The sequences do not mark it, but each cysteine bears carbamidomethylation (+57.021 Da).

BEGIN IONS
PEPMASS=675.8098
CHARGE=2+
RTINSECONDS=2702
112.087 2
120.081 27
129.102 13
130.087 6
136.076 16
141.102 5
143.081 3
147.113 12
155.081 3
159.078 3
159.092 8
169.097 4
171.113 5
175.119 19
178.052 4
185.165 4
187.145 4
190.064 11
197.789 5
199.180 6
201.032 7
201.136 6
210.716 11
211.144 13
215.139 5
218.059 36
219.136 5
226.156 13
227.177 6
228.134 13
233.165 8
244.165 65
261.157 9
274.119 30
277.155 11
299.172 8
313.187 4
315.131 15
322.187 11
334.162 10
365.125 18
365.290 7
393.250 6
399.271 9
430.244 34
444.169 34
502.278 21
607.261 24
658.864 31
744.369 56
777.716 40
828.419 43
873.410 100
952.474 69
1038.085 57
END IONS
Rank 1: GCFLEDQAWPK, almost certain, 99%
Mods: only the fixed ones; Calculated mass: 1349.6074 Da; Precursor mass error: -1.8 ppm; Share of listed intensity explained: 45%; Bond coverage: 7 of 10; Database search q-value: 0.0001; Protein match: Uncharacterized protein (CHLRE_03g200250v5, A8IXQ5); Position in protein: 144-154; Residues the ladder does not order: G1-C2, D6-A8
Marked peaks: immonium F at 120.081, y1-H2O at 129.102, y1-NH3 at 130.087, y1 at 147.113, immonium W at 159.092, a2 at 190.064, b2 at 218.059, y2-H2O at 226.156, y2 at 244.165, internal-DQA at 315.131, b3 at 365.125, y3 at 430.244, internal-EDQA at 444.169, y6 at 744.369, y7 at 873.410

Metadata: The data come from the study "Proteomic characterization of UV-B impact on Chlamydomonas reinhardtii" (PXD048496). The biological source of the sample is Chlamydomonas reinhardtii. The study examines how UV-B exposure changes the proteome of the green alga Chlamydomonas reinhardtii, with attention to photoprotection and light-harvesting complex proteins. Cells were exposed to UV-B or kept under a UV-B-blocking filter, both under dim white light, for 16 h, in three biological replicates each. Recorded for this sample: material: cells, membrane-enriched pellet; treatment: UV-B; time: 16 h; medium: High Salt Medium. Proteins were proteolysed with trypsin. What were the spectra measured on? Q Exactive HF.